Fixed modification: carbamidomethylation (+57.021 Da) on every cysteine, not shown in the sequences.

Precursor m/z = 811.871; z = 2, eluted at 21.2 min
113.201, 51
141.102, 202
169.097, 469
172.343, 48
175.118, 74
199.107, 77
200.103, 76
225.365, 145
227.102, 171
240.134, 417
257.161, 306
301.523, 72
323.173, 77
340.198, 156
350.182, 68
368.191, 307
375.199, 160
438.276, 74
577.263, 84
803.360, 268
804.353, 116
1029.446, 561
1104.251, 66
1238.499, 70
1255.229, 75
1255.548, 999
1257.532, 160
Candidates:
1. PAAQPEPEPESDAER	99%
PTMs: none
Theoretical neutral mass: 1621.7220 Da
Bond coverage: 8 of 14
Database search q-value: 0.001
Residues the ladder does not order: P1-A2, P5-E6, P7-E8, P9-E10, S11-D12, A13-E14
What each peak is: 175.118 is y1, 375.199 is y3, 577.263 is y5, 803.360 is y7, 1029.446 is y9, 1255.548 is y11, 169.097 is b2, 240.134 is b3, 368.191 is b4, 1238.499 is y11-NH3, 350.182 is b4-H2O, 141.102 is a2, 340.198 is a4, 199.107 is PE-CO internal, 200.103 is AQ internal, 227.102 is PE internal

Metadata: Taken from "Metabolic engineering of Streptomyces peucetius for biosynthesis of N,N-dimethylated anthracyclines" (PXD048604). The sample was sourced from Streptomyces peucetius subsp. caesius. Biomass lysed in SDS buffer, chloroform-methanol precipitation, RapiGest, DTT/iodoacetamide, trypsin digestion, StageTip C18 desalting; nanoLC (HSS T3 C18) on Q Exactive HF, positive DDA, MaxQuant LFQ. Protease used: trypsin. Recorded with HCD fragmentation (instrument: Q Exactive HF).